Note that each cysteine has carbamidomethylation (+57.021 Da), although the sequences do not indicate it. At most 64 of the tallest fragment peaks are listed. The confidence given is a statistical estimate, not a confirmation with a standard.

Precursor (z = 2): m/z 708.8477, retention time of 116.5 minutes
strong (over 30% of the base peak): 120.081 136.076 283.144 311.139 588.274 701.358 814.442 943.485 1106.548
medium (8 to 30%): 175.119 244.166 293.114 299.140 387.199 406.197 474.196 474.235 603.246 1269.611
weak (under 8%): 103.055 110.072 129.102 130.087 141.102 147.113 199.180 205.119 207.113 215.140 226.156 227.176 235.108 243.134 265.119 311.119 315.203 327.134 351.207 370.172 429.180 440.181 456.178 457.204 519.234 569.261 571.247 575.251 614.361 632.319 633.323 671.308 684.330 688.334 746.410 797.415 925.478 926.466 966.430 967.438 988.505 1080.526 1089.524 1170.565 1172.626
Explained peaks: 175.119 (y1 +R), 387.199 (y3 +PD), 474.235 (y4 +S), 588.274 (y5 +N), 701.358 (y6 +L), 814.442 (y7 +I), 943.485 (y8 +E), 1106.548 (y9 +Y), 1269.611 (y10 +Y), 311.139 (b2 +FY), 603.246 (b4 +YE), 370.172 (y3-NH3), 457.204 (y4-NH3), 571.247 (y5-NH3), 684.330 (y6-NH3), 797.415 (y7-NH3), 925.478 (y8-H2O), 926.466 (y8-NH3), 1089.524 (y9-NH3), 283.144 (a2), 575.251 (a4), 199.180 (IL-CO internal), 215.140 (EI-CO internal), 227.176 (IL internal), 243.134 (EI internal), 265.119 (YE-CO internal), 293.114 (YE internal), 299.140 (YY-CO internal), 327.134 (YY internal), 406.197 (YEI internal), 456.178 (YYE internal), 569.261 (YYEI internal), 120.081 (imm F), 136.076 (imm Y)
Peptide: FYYEILNSPDR
ID confidence: 99%
Modifications: none | Molecular formula: C66H93N15O20 | Precursor error: +6.1 ppm | Share of listed intensity explained: 90% | Cleavages seen: 9 of 10 | Protein match: 14-3-3 protein epsilon (YWHAE, P62258) | Residues whose order the peaks leave open: P9-D10

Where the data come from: Source organism: Homo sapiens. Sample conditions: material: stimulated saliva; extract: LysC and trypsin digest; method: nano-LC C18 reversed phase, Q Exactive HF, top12 DDA HCD. The fragmentation method was HCD.